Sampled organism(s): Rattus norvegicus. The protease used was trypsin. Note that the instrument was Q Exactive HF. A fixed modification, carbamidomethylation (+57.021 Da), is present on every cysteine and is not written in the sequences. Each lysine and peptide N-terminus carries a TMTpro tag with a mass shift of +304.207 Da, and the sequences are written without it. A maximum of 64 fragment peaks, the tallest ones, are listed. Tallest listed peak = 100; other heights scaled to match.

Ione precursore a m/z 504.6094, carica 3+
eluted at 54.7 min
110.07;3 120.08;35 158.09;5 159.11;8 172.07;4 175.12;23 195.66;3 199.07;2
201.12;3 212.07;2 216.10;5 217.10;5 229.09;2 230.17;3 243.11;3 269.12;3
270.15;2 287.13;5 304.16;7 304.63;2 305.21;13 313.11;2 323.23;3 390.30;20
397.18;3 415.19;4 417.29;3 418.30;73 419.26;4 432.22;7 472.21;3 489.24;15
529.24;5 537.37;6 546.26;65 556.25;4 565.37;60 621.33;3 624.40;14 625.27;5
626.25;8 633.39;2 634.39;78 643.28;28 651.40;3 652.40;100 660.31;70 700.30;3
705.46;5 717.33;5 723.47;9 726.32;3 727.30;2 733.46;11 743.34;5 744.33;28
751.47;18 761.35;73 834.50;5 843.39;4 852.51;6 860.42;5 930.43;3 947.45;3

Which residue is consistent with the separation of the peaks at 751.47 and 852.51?
The gap amounts to 101.04; the matching residue is threonine (T) at residue mass 101.05.

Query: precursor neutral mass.
Take the m/z, subtract 1.00728, multiply what remains by 3, and you get 1510.806 Da.

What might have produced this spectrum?
IFSVTNGGQER
Certainty: almost certain
Other candidates: none close

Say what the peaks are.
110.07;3 [?] 120.08;35 [imm. F] 158.09;5 [y(1)-NH3] 159.11;8 [?] 172.07;4 [int(NG)] 175.12;23 [y(1)] 195.66;3 [?] 199.07;2 [?]
201.12;3 [int(VT)] 212.07;2 [?] 216.10;5 [int(TN)] 217.10;5 [?] 229.09;2 [int(NGG)] 230.17;3 [?] 243.11;3 [int(GGQ)] 269.12;3 [?]
270.15;2 [?] 287.13;5 [y(2)-NH3] 304.16;7 [y(2)] 304.63;2 [?] 305.21;13 [tag ion] 313.11;2 [?] 323.23;3 [?] 390.30;20 [a(1)]
397.18;3 [?] 415.19;4 [y(3)-NH3] 417.29;3 [?] 418.30;73 [b(1)] 419.26;4 [?] 432.22;7 [y(3)] 472.21;3 [y(4)-NH3] 489.24;15 [y(4)]
529.24;5 [y(5)-NH3] 537.37;6 [a(2)] 546.26;65 [y(5)] 556.25;4 [?] 565.37;60 [b(2)] 621.33;3 [?] 624.40;14 [a(3)] 625.27;5 [?]
626.25;8 [?] 633.39;2 [?] 634.39;78 [b(3)-H2O] 643.28;28 [y(6)-NH3] 651.40;3 [?] 652.40;100 [b(3)] 660.31;70 [y(6)] 700.30;3 [?]
705.46;5 [?] 717.33;5 [?] 723.47;9 [a(4)] 726.32;3 [?] 727.30;2 [?] 733.46;11 [b(4)-H2O] 743.34;5 [y(7)-H2O] 744.33;28 [y(7)-NH3]
751.47;18 [b(4)] 761.35;73 [y(7)] 834.50;5 [b(5)-H2O] 843.39;4 [y(8)-NH3] 852.51;6 [b(5)] 860.42;5 [y(8)] 930.43;3 [y(9)-NH3] 947.45;3 [y(9)]

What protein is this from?
Amine oxidase [flavin-containing] A (Maoa, P21396), residues 207 to 217.

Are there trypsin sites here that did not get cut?
Zero.

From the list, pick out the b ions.
b1, b2, b3, b4 and b5.